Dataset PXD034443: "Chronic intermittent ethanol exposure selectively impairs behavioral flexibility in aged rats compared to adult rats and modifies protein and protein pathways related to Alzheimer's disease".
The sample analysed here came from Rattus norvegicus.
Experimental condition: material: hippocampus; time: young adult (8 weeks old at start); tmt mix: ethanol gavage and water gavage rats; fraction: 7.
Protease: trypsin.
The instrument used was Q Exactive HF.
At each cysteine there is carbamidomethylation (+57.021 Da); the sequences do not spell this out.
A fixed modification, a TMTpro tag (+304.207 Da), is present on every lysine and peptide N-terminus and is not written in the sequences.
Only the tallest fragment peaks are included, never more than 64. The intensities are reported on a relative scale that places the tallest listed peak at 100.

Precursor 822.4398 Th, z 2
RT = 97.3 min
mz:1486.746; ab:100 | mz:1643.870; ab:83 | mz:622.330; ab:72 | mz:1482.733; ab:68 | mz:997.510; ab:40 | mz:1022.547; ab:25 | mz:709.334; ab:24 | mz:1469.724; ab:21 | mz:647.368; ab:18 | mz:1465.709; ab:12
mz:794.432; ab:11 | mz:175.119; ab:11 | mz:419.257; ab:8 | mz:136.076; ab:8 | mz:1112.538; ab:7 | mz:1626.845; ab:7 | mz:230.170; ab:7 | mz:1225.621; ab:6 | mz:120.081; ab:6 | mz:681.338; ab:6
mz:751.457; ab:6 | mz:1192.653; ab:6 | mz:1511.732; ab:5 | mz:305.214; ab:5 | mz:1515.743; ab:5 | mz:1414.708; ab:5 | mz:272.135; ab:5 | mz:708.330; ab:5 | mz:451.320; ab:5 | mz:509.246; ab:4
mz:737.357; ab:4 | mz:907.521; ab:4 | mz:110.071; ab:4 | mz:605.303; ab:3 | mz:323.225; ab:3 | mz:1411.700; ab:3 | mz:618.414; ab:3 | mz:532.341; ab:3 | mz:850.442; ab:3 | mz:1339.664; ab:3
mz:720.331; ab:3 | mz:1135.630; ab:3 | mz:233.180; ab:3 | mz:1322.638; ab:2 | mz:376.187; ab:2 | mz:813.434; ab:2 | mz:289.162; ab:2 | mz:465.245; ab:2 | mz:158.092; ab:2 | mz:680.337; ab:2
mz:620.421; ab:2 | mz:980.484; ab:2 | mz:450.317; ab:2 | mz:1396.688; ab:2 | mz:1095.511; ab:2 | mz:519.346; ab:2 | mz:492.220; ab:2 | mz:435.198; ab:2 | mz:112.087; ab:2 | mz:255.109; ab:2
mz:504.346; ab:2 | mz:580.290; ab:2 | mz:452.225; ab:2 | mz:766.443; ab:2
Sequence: NLDFLDLGYNR (0.99)
Modifications: only the fixed ones
Elemental formula: C68[13C]7H115N17[15N]2O22
Calculated monoisotopic mass: 1642.8640 Da
Mass error: +0.7 ppm
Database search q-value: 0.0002
Protein: Leucine-rich repeat transmembrane neuronal protein 4 (Lrrtm4, B4F7C5)
Measured neutral mass: 1642.865 Da
Order not shown by the fragments: none
Fragment matches: {"175.119": "y1 +R", "289.162": "y2 +N", "452.225": "y3 +Y", "509.246": "y4 +G", "622.330": "y5 +L", "737.357": "y6 +D", "850.442": "y7 +L", "997.510": "y8 +F", "1112.538": "y9 +D", "1225.621": "y10 +L", "419.257": "b1 +N", "532.341": "b2 +L", "647.368": "b3 +D", "794.432": "b4 +F", "907.521": "b5 +L", "1022.547": "b6 +D", "1135.630": "b7 +L", "1192.653": "b8 +G", "158.092": "y1-NH3", "272.135": "y2-NH3", "435.198": "y3-NH3", "492.220": "y4-NH3", "605.303": "y5-NH3", "720.331": "y6-NH3", "980.484": "y8-NH3", "1095.511": "y9-NH3", "504.346": "a2", "766.443": "a4", "813.434": "parent-H2O^2", "1643.870": "parent", "376.187": "internal LDF", "112.087": "immonium R-NH3", "120.081": "immonium F", "136.076": "immonium Y", "305.214": "tag ion"}